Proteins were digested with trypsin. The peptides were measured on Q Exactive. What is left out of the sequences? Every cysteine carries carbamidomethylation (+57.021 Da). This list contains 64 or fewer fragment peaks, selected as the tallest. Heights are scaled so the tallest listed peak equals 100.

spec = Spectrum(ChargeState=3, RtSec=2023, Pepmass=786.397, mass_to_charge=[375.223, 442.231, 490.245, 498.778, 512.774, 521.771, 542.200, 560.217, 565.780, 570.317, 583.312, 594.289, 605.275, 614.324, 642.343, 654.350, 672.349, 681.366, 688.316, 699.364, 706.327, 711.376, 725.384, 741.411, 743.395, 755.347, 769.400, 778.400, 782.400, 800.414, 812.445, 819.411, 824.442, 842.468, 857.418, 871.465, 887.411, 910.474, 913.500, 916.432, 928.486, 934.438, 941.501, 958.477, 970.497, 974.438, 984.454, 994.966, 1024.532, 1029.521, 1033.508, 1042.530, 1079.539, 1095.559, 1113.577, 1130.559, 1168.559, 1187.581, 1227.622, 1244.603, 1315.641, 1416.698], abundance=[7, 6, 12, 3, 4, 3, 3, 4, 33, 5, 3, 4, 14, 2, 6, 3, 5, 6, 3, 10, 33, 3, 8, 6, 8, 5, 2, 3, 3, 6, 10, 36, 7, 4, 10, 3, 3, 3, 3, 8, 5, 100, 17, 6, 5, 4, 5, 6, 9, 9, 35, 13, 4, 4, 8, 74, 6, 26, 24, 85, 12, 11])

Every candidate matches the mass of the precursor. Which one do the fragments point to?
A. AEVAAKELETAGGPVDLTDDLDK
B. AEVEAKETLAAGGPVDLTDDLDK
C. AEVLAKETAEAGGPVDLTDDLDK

Option A, AEVAAKELETAGGPVDLTDDLDK. b and y ions matched to peaks: 26 for A, 19 for B and 22 for C.

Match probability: 99%
Annotation:
* 375.22 = y3
* 442.23 = b5
* 490.25 = y4
* 512.77 = b10-H2O²⁺
* 521.77 = b10²⁺
* 565.78 = y10²⁺
* 570.32 = b6
* 594.29 = y11²⁺
* 605.28 = y5
* 614.32 = b13²⁺
* 681.37 = b7-H2O
* 688.32 = y6-H2O
* 699.36 = b7
* 706.33 = y6
* 812.45 = b8
* 819.41 = y7
* 913.50 = a9
* 916.43 = y8-H2O
* 934.44 = y8
* 941.50 = b9
* 958.48 = y18²⁺
* 1024.53 = b10-H2O
* 1029.52 = y20²⁺
* 1033.51 = y9
* 1042.53 = b10
* 1095.56 = b11-H2O
* 1113.58 = b11
* 1130.56 = y10
* 1187.58 = y11
* 1227.62 = b13
* 1244.60 = y12
* 1315.64 = y13
* 1416.70 = y14